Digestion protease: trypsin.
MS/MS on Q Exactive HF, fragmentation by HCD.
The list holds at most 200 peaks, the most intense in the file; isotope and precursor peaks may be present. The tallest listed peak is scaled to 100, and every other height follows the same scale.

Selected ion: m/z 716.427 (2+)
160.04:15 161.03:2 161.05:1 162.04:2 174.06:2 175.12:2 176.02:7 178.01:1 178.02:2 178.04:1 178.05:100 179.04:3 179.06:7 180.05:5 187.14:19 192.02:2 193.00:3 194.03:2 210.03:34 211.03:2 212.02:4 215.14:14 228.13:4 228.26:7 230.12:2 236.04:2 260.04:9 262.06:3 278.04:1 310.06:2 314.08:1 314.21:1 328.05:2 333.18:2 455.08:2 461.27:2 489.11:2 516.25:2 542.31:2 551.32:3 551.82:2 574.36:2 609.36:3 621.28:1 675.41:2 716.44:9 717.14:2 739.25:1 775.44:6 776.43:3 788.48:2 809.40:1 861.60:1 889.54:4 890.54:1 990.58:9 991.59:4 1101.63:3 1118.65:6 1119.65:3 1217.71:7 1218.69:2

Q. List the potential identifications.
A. TIVQTTLTLKGEK
Probability: 99%

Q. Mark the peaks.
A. 187.14: a2, 215.14: b2, 314.21: b3, 333.18: y3, 461.27: y4, 551.32: y10-NH3 2+, 551.82: y10-NH3 2+ 13C, 574.36: y5, 609.36: y11 2+, 675.41: y6, 788.48: y7, 889.54: y8, 890.54: y8 13C, 990.58: y9, 991.59: y9 13C, 1101.63: y10-NH3, 1118.65: y10, 1119.65: y10 13C, 1217.71: y11

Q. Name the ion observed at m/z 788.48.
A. m/z 788.48, ion y7, the last 7 residues (LTLKGEK), charge 1+.